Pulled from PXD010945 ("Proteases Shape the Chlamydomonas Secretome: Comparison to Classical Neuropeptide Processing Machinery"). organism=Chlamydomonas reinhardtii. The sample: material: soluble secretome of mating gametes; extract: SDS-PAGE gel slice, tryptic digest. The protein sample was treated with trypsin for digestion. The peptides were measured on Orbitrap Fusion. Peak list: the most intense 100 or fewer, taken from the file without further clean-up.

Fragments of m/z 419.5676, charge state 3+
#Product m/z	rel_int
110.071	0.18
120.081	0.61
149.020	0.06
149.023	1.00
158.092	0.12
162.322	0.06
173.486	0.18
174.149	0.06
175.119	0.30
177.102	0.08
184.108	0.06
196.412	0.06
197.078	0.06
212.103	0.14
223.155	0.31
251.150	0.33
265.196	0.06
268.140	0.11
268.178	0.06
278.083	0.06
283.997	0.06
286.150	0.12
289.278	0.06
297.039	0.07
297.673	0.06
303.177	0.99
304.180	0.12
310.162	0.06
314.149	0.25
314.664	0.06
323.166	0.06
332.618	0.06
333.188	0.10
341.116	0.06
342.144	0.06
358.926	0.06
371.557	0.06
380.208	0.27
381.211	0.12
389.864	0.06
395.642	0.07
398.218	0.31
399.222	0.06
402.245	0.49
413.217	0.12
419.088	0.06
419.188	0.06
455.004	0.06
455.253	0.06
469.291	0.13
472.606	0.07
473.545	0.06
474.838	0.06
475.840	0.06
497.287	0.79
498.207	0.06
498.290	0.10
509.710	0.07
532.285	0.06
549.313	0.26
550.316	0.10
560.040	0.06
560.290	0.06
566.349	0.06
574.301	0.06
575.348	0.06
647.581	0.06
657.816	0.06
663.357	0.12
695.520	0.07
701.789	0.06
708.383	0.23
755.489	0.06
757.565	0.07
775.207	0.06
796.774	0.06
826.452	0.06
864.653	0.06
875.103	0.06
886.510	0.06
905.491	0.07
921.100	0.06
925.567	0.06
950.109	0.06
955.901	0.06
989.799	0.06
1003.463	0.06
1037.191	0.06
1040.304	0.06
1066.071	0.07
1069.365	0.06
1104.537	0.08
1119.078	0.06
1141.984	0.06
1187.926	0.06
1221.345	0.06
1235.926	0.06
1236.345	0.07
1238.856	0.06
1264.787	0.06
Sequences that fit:
1. HIFVPNFVGAR (confidence 0.99)
Modified residues: none
Elemental formula: C60H89N17O13
Intensity explained: 52%
Backbone bonds with an ion: 8 of 10
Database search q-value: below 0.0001
Marked peaks: {"110.07": "immonium H", "120.08": "immonium F", "158.09": "y1-NH3", "175.12": "y1", "184.11": "PN-CO internal", "212.10": "PN internal", "223.16": "a2", "251.15": "b2", "286.15": "y3-NH3", "297.67": "b5^2+", "303.18": "y3", "304.18": "y3 M+1", "380.21": "b3-H2O", "381.21": "b3-H2O M+1", "398.22": "b3", "399.22": "b3 M+1", "402.25": "y4", "469.29": "a4", "497.29": "b4", "498.29": "b4 M+1", "532.29": "y5-NH3", "549.31": "y5", "550.32": "y5 M+1", "663.36": "y6", "708.38": "b6"}